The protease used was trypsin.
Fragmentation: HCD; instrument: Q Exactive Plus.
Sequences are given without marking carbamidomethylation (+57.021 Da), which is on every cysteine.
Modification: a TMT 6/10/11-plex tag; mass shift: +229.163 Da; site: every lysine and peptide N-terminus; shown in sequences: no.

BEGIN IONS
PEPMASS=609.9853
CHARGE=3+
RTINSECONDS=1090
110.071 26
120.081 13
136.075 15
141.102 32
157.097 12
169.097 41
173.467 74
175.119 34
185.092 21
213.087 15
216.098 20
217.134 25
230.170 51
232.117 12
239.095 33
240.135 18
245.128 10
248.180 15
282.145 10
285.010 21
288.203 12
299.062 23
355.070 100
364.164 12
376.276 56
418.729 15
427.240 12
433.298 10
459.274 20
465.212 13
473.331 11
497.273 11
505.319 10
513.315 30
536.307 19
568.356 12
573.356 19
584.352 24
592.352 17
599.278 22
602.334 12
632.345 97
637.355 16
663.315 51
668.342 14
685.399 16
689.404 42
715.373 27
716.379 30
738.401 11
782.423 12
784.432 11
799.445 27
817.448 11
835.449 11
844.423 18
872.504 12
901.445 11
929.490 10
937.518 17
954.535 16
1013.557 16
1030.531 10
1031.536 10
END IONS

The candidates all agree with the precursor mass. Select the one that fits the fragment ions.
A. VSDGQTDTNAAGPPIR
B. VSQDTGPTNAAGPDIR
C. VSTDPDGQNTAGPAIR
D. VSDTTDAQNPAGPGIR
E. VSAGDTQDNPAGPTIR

C. How many b and y ions does each candidate match? 3 for A, 2 for B, 9 for C, 3 for D and 2 for E.

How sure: very high, 99%
Assigned peaks:
m/z 175.119: y(1)+
m/z 288.203: y(2)+
m/z 513.315: y(5)+
m/z 584.352: y(6)+
m/z 685.399: y(7)+
m/z 799.445: y(8)+
m/z 632.345: b(4)+
m/z 844.423: b(6)+
m/z 901.445: b(7)+
m/z 782.423: y(8)-NH3+
m/z 230.170: intact tag